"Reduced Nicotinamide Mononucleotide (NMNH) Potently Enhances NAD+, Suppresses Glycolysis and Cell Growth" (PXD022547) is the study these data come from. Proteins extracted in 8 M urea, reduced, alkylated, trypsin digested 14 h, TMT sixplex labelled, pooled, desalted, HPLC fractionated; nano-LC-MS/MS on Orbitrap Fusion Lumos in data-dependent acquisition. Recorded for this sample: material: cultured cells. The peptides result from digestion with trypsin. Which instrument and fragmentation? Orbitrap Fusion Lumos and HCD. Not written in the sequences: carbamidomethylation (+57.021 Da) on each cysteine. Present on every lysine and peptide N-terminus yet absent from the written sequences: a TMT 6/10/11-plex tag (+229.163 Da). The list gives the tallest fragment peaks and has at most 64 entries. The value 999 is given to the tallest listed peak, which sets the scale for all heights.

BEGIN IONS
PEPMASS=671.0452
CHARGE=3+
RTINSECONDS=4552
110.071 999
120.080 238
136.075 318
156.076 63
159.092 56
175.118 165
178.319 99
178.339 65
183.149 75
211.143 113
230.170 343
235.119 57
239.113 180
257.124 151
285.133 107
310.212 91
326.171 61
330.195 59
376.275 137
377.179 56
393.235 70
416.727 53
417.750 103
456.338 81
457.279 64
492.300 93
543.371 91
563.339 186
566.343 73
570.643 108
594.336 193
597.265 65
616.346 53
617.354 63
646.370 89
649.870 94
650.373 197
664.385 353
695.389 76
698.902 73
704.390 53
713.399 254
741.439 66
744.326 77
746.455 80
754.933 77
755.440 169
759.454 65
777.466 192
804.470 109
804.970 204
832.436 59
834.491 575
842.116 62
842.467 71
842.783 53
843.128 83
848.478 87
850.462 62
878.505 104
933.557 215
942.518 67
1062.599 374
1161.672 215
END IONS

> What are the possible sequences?
YVATLGVEVHPLVFHT
ID confidence: 99%

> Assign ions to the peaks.
110.071 (imm. H) | 120.080 (imm. F) | 136.075 (imm. Y) | 183.149 (PL-CO internal) | 211.143 (PL internal) | 230.170 (tag ion) | 235.119 (HP internal) | 239.113 (y(2)-H2O) | 257.124 (y(2)) | 285.133 (FH internal) | 310.212 (PLV internal) | 393.235 (b(1)) | 416.727 (y(7)-H2O 2+) | 457.279 (PLVF internal) | 492.300 (b(2)) | 563.339 (b(3)) | 594.336 (PLVFH internal) | 616.346 (y(5)) | 646.370 (b(4)-H2O) | 649.870 (b(10) 2+) | 664.385 (b(4)) | 695.389 (y(6)-H2O) | 713.399 (y(6)) | 754.933 (b(12) 2+) | 759.454 (b(5)-H2O) | 777.466 (b(5)) | 804.470 (b(13) 2+) | 804.970 (b(13) 2+ 13C) | 832.436 (y(7)-H2O) | 834.491 (b(6)) | 850.462 (y(7)) | 933.557 (b(7)) | 1062.599 (b(8)) | 1161.672 (b(9))

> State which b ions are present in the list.
b1, b2, b3, b4, b5, b6, b7, b8, b9, b10, b12 and b13.